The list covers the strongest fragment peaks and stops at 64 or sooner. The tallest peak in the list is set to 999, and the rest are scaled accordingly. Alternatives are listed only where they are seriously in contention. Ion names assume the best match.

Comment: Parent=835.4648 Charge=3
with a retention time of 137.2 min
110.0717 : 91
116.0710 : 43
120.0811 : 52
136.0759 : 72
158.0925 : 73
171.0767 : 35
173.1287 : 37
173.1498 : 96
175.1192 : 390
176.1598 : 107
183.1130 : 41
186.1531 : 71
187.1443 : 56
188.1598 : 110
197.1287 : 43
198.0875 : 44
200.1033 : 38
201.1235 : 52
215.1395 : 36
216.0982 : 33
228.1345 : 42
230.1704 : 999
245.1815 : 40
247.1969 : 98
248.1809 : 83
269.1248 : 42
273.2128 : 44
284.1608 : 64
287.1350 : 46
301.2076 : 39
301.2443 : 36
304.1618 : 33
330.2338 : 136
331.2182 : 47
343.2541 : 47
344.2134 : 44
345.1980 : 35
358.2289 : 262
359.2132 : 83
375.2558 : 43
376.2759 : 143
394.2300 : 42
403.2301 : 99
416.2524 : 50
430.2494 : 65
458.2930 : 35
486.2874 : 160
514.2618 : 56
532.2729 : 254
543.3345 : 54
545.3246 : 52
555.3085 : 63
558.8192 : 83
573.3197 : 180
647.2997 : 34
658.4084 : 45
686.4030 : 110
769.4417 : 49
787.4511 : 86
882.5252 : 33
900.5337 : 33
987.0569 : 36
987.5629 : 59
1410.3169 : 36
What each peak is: {"y1+": 175.1192, "y2+": 304.1618, "y3+": 403.2301, "y4+": 532.2729, "y5+": 647.2997, "b1+": 358.2289, "b2+": 486.2874, "b3+": 573.3197, "b4+": 686.4030, "b5+": 787.4511, "b6+": 900.5337, "b7+": 987.5629, "b15++": 987.0569, "y1-NH3+": 158.0925, "y2-NH3+": 287.1350, "y4-H2O+": 514.2618, "b3-H2O+": 555.3085, "b5-H2O+": 769.4417, "b6-H2O+": 882.5252, "a1+": 330.2338, "a2+": 458.2930, "a3+": 545.3246, "a4+": 658.4084, "internal-SI-CO": 173.1287, "internal-SI-H2O": 183.1130, "internal-IT-CO": 187.1443, "internal-IT-H2O": 197.1287, "internal-QS-H2O": 198.0875, "internal-SI": 201.1235, "internal-IT": 215.1395, "internal-QS": 216.0982, "internal-NL": 228.1345, "cleaved tag": 230.1704}
Interpretation: [+229.1629]-QQSITISGASNLAK[+229.1629]DEVER - 99%
Theoretical neutral mass: 2503.3648 Da | Error: +3.1 ppm | Share of listed intensity explained: 66% | Backbone bonds with an ion: 12 of 18 | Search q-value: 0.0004 | Organism: Emiliania huxleyi | Measured neutral mass: 2503.373 Da | Residues whose order the peaks leave open: G8-K14

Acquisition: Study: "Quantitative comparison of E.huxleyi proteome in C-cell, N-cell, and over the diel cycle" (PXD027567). Sample from Emiliania huxleyi. Digestion enzyme: trypsin. Spectra from Q Exactive HF, fragmentation method HCD.